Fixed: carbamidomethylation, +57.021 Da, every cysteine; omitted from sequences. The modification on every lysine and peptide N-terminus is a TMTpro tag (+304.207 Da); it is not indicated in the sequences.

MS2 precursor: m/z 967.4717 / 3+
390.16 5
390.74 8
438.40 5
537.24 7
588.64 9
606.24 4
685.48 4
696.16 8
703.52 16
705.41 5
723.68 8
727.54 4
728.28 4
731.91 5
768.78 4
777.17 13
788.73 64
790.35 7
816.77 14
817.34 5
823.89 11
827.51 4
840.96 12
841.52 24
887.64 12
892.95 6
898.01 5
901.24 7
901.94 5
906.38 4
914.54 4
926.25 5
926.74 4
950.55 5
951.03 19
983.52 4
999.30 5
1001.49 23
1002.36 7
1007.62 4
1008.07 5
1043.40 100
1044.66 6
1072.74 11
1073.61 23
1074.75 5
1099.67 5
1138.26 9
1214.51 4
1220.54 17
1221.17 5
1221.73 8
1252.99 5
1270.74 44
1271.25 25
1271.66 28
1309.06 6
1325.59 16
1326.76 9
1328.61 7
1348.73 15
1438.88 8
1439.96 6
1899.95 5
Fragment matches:
  588.64 y5
  703.52 y6
  816.77 y7
  887.64 y8
  1001.49 y9
  1072.74 y10
  1325.59 y13
  1438.88 y14
  777.17 y15²⁺
  840.96 y16²⁺
  914.54 y17²⁺
  926.74 b5
  1073.61 b6
  1220.54 b7
  1348.73 b8
  788.73 b10²⁺
  1899.95 b14
  950.55 b14²⁺
  1007.62 b15²⁺
  1043.40 b16²⁺
  1099.67 b17²⁺
  1214.51 b19²⁺
  1270.74 b20²⁺
  1328.61 b21²⁺
  685.48 y6-H2O
  983.52 y9-H2O
  1002.36 y9+i
  1074.75 b6+i
  1326.76 y13+i
  1439.96 y14+i
Rank 1: IYDDDFFQNLD(-h2o)GVANALDNIDAR
Conf.: 0.85
Calculated monoisotopic mass: 2899.3949 Da
Mass error: -0.6 ppm
Intensity explained: 63%
Species: Mus musculus
Precursor neutral mass: 2899.393 Da

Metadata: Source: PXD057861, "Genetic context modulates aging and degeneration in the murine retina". Species of origin: Mus musculus. Cleavage enzyme: trypsin. Mass spectrometer: Orbitrap Eclipse. Fragmentation method: CID. Fragments were measured at unit resolution, so match them within 0.5 m/z.